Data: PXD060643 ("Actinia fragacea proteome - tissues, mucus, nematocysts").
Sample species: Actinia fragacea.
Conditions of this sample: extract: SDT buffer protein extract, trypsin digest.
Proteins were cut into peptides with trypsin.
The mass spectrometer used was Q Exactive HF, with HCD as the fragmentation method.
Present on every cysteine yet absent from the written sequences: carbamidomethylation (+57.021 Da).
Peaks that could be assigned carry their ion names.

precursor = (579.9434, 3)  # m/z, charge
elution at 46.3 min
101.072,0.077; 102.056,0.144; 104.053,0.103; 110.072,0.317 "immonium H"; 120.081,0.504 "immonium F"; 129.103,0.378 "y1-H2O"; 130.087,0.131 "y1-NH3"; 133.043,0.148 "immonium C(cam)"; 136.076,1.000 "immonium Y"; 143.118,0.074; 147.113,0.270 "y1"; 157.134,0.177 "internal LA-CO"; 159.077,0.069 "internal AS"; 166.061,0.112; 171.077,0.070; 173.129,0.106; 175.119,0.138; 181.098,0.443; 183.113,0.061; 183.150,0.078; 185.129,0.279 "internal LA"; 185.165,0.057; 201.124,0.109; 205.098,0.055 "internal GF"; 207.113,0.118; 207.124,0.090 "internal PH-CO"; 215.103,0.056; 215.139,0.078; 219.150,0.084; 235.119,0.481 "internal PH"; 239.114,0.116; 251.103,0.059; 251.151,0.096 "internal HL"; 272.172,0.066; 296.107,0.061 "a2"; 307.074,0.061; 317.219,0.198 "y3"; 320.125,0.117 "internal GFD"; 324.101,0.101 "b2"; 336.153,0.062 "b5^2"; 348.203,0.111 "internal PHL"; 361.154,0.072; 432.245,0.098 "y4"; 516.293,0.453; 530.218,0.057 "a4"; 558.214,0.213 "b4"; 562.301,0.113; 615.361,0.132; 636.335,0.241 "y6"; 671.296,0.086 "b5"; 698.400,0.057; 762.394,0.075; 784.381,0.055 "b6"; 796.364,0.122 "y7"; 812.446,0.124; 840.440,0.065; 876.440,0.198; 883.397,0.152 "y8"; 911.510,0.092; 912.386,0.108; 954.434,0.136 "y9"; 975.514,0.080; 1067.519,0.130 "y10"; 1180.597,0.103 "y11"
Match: YCPHLLASCGFDGIK [secure, 99%]
Mods: only the fixed ones
Calculated monoisotopic mass: 1736.8014 Da
Precursor error: +4.0 ppm
Matched intensity: 62%
Cleavages seen: 10 of 14
Measured neutral mass: 1736.808 Da